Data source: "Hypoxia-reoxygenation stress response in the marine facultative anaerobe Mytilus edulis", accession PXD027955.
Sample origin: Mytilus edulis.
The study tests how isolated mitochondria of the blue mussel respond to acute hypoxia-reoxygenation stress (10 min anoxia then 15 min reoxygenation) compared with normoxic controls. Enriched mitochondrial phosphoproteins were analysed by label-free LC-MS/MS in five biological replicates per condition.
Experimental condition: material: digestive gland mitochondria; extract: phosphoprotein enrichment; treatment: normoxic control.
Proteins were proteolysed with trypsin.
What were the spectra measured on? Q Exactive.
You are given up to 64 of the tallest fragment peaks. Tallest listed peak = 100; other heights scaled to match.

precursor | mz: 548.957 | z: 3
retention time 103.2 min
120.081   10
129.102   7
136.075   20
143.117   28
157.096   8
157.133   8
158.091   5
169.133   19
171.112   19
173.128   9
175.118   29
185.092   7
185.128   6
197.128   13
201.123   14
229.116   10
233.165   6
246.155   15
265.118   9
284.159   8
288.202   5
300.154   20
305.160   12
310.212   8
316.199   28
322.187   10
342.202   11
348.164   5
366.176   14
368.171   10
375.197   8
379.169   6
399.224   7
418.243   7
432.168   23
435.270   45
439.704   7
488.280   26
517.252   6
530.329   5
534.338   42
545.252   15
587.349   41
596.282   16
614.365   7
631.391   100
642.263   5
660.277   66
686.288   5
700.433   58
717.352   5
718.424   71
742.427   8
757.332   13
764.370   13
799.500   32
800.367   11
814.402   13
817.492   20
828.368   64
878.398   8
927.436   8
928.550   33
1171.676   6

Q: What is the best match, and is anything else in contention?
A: M[+15.9949]FHLDPAVSPVLFR, 0.99

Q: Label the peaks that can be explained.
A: 175.118 = y1, 322.187 = y2, 435.270 = y3, 534.338 = y4, 631.391 = y5, 316.199 = y5 2+, 718.424 = y6, 817.492 = y7, 432.168 = b3, 545.252 = b4, 660.277 = b5, 757.332 = b6, 379.169 = b6 2+, 828.368 = b7, 927.436 = b8, 158.091 = y1-NH3, 305.160 = y2-NH3, 418.243 = y3-NH3, 614.365 = y5-NH3, 368.171 = b3-CH4SO, 596.282 = b5-CH4SO, 642.263 = b5-H2O, 764.370 = b7-CH4SO, 157.096 = int. SP-CO, 169.133 = int. PV-CO, 185.092 = int. SP, 197.128 = int. PV, 201.123 = int. LD-CO, 229.116 = int. LD, 284.159 = int. VSP, 310.212 = int. PVL, 366.176 = int. HLD, 120.081 = imm(F)
Another precursor seems to contribute: GIEVLVLEAR, 2+, precursor 549.83. Ions: 171.112 = b2, 246.155 = y2, 300.154 = b3, 375.197 = y3, 399.224 = b4, 488.280 = y4, 587.349 = y5, 700.433 = y6, 799.500 = y7